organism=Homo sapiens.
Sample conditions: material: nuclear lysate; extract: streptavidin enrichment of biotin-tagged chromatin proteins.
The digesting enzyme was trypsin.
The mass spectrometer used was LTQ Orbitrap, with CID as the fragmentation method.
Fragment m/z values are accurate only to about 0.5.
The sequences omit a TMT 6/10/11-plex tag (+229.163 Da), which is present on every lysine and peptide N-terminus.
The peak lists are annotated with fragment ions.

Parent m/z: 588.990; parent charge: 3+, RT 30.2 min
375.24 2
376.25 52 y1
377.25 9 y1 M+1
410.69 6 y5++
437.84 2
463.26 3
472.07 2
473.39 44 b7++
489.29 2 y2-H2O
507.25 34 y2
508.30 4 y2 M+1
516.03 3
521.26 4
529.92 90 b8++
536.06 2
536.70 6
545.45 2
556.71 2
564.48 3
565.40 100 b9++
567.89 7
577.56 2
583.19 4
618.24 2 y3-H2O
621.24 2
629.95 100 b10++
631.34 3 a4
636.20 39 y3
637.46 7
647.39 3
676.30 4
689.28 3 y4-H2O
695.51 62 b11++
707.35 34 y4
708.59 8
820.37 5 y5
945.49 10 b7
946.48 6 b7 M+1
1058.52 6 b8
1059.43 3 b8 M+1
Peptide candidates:
#1 QTEATNAIAEMK (prob. 0.90)
Bond coverage: 5 of 11; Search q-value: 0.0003; Protein: Lysine-specific demethylase 2B (KDM2B, Q8NHM5); Precursor neutral mass: 1763.948 Da